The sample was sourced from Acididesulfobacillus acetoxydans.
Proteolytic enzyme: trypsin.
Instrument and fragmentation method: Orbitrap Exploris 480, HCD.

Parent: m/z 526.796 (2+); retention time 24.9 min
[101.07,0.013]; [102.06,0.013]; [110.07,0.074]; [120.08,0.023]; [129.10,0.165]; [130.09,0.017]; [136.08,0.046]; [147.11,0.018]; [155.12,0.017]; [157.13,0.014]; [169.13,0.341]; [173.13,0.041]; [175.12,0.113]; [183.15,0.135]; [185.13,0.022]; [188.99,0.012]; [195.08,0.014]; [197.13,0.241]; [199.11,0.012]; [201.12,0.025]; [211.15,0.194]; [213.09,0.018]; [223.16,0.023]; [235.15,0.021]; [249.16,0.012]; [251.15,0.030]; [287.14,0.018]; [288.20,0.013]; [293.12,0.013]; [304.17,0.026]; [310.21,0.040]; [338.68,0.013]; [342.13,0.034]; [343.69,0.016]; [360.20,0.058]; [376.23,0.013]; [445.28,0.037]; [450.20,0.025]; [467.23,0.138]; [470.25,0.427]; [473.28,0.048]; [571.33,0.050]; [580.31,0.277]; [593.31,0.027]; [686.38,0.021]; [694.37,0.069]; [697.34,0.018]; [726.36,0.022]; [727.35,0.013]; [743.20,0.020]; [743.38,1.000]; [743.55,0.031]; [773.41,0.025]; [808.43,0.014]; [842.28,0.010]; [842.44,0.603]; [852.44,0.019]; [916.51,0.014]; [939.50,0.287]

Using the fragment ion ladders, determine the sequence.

The precursor has m/z 526.796 and charge 2+, which gives a neutral mass of 1051.577 Da.

In the y series, reading runs from the C-terminus and begins at water plus a proton (19.018):
y1 175.12: +156.10 = R
y2 304.17: +129.05 = E
y3 467.23: +163.06 = Y
y4 580.31: +113.08 = L/I
y5 743.38: +163.07 = Y
y6 842.44: +99.06 = V
y7 939.50: +97.06 = P
From the final y ion to the full peptide (MH+): 113.08 = L/I

Take a proton (1.007) as the start and read the b series from the N-terminus:
b2 211.15: +210.14 = a mass that would fit L/I + P
b3 310.21: +99.06 = V
b4 473.28: +163.07 = Y

Peptide matched to the spectrum: LPVYLYER, computed mass 1051.570 Da. The masses do not tell L from I, so that choice is not read from the ladders.

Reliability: very high
Interpreted peaks: y1 175.12, y2 304.17, y3 467.23, y4 580.31, y5 743.38, y6 842.44, y7 939.50, y7++ 470.25, b2 211.15, b3 310.21, b4 473.28, y2-NH3 287.14, y3-NH3 450.20, a2 183.15, a4 445.28, internal PV-CO 169.13, internal PV 197.13, internal YE 293.12, internal PVY 360.20, internal VYL 376.23, immonium E 102.06, immonium Y 136.08